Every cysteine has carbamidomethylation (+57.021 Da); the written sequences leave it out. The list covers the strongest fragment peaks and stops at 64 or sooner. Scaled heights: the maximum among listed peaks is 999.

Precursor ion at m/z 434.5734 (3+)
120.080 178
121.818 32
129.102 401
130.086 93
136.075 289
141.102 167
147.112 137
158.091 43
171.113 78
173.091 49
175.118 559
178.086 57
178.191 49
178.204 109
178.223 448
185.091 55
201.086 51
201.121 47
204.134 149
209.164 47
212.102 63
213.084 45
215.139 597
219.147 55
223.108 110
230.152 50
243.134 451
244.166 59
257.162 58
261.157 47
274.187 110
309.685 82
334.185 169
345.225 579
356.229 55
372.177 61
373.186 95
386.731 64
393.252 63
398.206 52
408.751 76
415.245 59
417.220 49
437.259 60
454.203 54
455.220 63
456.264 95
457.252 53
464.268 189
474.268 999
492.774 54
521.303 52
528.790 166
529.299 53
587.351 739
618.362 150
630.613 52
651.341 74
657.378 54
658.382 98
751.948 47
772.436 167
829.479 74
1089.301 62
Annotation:
ion	m/z
y1-17	158.091
internal-AV	171.113
internal-EA-28	173.091
y1	175.118
internal-EA	201.086
a2	215.139
b2	243.134
y2-17	257.162
y2	274.187
y3	345.225
internal-K[GG]L	356.229
b3	372.177
y6^2	415.245
y4	474.268
y5	587.351
Best match: LEETK[GG]LEAVR
Estimated probability: 99%
Calculated monoisotopic mass: 1300.6987 Da
Error: -0.2 ppm
Explained intensity: 48%
Taxon: Homo sapiens
Measured neutral mass: 1300.698 Da
Stretches of unproven order: L1-E2

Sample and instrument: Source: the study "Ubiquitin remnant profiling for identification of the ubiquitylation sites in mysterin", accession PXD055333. Biological source: Homo sapiens. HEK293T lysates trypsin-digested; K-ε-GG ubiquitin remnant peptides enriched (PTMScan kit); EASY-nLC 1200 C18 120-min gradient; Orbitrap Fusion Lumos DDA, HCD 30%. Experimental condition: strain: HEK293T; material: cells; genotype: mysterin RING finger and ATPase mutant (H4014N/K2426A/K2775A) overexpression; extract: K-ε-GG ubiquitin remnant peptide enrichment. The proteins underwent trypsin digestion. Instrument used: Orbitrap Fusion Lumos. Fragmentation used: HCD.